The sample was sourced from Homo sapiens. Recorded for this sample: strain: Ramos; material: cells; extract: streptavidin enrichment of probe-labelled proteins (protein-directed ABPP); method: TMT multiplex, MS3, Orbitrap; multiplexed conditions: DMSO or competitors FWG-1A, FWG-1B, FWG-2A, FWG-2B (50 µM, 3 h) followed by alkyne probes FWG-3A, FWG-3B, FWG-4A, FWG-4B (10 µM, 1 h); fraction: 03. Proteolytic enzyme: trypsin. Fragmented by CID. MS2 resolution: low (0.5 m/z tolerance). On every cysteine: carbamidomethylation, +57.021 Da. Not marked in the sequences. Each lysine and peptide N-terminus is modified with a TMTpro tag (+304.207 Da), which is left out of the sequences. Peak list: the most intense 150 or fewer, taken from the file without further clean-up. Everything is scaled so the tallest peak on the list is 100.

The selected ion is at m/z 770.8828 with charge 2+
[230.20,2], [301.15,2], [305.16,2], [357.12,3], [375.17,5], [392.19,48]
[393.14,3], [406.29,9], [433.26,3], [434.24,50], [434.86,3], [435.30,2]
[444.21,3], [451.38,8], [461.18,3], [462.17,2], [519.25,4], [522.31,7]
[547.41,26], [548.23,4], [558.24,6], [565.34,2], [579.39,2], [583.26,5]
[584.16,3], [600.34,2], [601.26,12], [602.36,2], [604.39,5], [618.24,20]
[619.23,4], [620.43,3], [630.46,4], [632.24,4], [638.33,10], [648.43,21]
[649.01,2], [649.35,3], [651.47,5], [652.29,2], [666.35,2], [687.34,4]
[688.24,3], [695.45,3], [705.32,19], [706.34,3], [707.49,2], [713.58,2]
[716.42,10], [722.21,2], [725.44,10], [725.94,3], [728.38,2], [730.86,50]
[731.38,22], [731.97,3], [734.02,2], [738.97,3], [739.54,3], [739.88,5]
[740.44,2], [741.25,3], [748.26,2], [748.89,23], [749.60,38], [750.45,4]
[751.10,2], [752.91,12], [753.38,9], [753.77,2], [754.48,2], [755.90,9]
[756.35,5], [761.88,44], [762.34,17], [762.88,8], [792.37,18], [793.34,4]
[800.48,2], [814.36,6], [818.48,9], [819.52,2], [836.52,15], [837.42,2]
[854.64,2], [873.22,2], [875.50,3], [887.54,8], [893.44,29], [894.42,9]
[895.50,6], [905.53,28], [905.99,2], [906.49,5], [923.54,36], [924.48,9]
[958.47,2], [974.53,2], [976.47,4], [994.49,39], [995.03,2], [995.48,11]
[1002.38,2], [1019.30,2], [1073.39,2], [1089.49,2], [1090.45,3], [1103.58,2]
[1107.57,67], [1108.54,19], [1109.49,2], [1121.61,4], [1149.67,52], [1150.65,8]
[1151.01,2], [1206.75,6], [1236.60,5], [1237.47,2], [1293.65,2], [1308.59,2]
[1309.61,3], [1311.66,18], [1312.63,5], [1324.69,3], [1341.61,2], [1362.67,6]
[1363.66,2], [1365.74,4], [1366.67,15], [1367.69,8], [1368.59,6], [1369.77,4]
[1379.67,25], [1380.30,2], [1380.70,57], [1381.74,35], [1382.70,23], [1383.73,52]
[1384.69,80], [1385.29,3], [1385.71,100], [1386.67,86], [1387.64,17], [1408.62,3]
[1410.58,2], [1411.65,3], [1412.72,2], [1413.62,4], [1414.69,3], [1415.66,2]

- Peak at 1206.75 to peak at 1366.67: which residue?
  The step is 159.92; cysteine (C) with carbamidomethylation has residue mass 160.03 and matches it.

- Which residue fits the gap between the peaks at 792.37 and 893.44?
  Gap 101.07: threonine (T), residue mass 101.05.

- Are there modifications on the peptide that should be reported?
  No modifications to list.

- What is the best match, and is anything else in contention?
  ELTTSSPEGCR
Confidence: 99%

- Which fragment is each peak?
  [(375.17, "y3-NH3"), (392.19, "y3"), (393.14, "y3 13C"), (406.29, "a1"), (434.24, "b1"), (547.41, "b2"), (548.23, "b2 13C"), (600.34, "y5-H2O"), (601.26, "y5-NH3"), (602.36, "y5-NH3 13C"), (618.24, "y5"), (619.23, "y5 13C"), (630.46, "b3-H2O"), (648.43, "b3"), (687.34, "y6-H2O"), (705.32, "y6"), (706.34, "y6 13C"), (731.38, "b4-H2O"), (749.60, "b4"), (750.45, "b4 13C"), (761.88, "parent-H2O²⁺"), (792.37, "y7"), (793.34, "y7 13C"), (818.48, "b5-H2O"), (819.52, "b5-H2O 13C"), (836.52, "b5"), (837.42, "b5 13C"), (875.50, "y8-H2O"), (893.44, "y8"), (894.42, "y8 13C"), (905.53, "b6-H2O"), (923.54, "b6"), (924.48, "b6 13C"), (976.47, "y9-H2O"), (994.49, "y9"), (1089.49, "y10-H2O"), (1107.57, "y10"), (1108.54, "y10 13C"), (1121.61, "a8"), (1149.67, "b8"), (1150.65, "b8 13C"), (1206.75, "b9"), (1366.67, "b10"), (1367.69, "b10 13C")]